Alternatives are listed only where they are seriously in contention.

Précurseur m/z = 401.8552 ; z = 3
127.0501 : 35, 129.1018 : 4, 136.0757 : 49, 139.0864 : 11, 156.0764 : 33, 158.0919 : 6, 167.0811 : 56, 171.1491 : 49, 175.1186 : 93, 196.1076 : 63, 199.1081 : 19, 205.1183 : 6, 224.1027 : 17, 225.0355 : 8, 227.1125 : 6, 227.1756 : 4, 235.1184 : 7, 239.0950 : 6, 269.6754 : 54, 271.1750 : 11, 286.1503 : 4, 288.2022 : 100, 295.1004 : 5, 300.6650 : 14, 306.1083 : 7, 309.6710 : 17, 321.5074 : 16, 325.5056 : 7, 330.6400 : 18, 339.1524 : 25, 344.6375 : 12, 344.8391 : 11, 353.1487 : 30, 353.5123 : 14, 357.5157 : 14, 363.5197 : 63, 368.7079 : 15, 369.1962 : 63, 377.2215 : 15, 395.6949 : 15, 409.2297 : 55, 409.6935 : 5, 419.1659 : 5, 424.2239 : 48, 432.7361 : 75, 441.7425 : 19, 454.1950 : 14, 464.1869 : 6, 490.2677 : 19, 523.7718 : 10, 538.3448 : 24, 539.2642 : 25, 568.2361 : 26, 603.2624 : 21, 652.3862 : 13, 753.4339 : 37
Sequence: GS(+79.97)PETNHLIR [near certain, 99%]
Precursor error: -0.6 ppm | Intensity explained: 48% | Bonds covered: 7 of 9 | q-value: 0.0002 | Observed mass: 1202.544 Da | Residues whose order the peaks leave open: G1-S2, H7-L8
Peaks accounted for:
127.0501 : 35 [b(2)-98], 129.1018 : 4 [?], 136.0757 : 49 [?], 139.0864 : 11 [?], 156.0764 : 33 [?], 158.0919 : 6 [y(1)-17], 167.0811 : 56 [?], 171.1491 : 49 [?], 175.1186 : 93 [y(1)], 196.1076 : 63 [?], 199.1081 : 19 [?], 205.1183 : 6 [?], 224.1027 : 17 [b(3)-98], 225.0355 : 8 [?], 227.1125 : 6 [?], 227.1756 : 4 [internal LI], 235.1184 : 7 [?], 239.0950 : 6 [?], 269.6754 : 54 [y(4)^2+], 271.1750 : 11 [y(2)-17], 286.1503 : 4 [?], 288.2022 : 100 [y(2)], 295.1004 : 5 [?], 300.6650 : 14 [?], 306.1083 : 7 [?], 309.6710 : 17 [?], 321.5074 : 16 [?], 325.5056 : 7 [?], 330.6400 : 18 [?], 339.1524 : 25 [?], 344.6375 : 12 [?], 344.8391 : 11 [?], 353.1487 : 30 [b(4)-98], 353.5123 : 14 [?], 357.5157 : 14 [?], 363.5197 : 63 [?], 368.7079 : 15 [y(6)-17^2+], 369.1962 : 63 [parent-98^3+], 377.2215 : 15 [y(6)^2+], 395.6949 : 15 [?], 409.2297 : 55 [?], 409.6935 : 5 [b(8)-98^2+], 419.1659 : 5 [?], 424.2239 : 48 [?], 432.7361 : 75 [y(7)-18^2+], 441.7425 : 19 [y(7)^2+], 454.1950 : 14 [b(5)-98], 464.1869 : 6 [?], 490.2677 : 19 [y(8)^2+], 523.7718 : 10 [?], 538.3448 : 24 [y(4)], 539.2642 : 25 [?], 568.2361 : 26 [b(6)-98], 603.2624 : 21 [?], 652.3862 : 13 [y(5)], 753.4339 : 37 [y(6)]

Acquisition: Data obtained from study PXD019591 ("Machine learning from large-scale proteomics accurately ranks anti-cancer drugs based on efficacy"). Sample origin: Homo sapiens. Protease used: trypsin. MS instrument: Q Exactive Plus.